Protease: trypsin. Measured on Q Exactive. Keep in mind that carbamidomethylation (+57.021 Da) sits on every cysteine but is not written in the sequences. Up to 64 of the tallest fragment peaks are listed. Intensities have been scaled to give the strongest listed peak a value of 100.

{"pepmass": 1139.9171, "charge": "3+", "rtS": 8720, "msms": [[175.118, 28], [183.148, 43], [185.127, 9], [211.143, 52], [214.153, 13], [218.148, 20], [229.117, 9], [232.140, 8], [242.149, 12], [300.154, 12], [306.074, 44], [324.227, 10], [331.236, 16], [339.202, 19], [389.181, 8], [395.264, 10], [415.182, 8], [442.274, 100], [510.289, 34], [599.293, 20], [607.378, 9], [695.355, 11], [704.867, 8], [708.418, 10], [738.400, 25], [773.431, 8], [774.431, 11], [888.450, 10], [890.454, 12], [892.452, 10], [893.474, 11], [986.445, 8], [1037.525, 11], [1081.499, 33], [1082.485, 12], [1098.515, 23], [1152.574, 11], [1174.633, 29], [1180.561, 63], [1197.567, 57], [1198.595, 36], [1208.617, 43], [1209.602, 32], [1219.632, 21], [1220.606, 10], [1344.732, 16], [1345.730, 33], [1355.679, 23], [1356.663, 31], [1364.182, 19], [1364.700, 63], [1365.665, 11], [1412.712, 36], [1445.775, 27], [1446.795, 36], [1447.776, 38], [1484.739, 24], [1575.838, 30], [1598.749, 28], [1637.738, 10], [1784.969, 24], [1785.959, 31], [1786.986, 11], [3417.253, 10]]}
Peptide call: QIENFETHVVPIIADIDAGFGNEEATYLLAK
Reliability: 0.90
Modifications: none
Chemical formula: C155H237N37O50
Calculated monoisotopic mass: 3416.7140 Da
Precursor mass error: +4.5 ppm
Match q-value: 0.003
Neutral mass: 3416.729 Da
Order not fixed by the main ion series: Q1-I2, E3-V9, P11-I16, D17-A18, G21-N22, E23-A25, Y27-L28, A30-K31
Matched peaks: {"a2": 214.153, "y2": 218.148, "b2": 242.149, "IAD internal": 300.154, "PII internal": 324.227, "y3": 331.236, "PIIA internal": 395.264, "ADID internal": 415.182, "PIIAD internal": 510.289, "b10^2": 599.293, "y5": 607.378, "b12-H2O^2": 695.355, "y6": 708.418, "y9": 1037.525, "b9-NH3": 1081.499, "b9": 1098.515, "b10-NH3": 1180.561, "b10": 1197.567, "y11": 1208.617, "y12": 1355.679, "y13": 1412.712, "y15": 1598.749}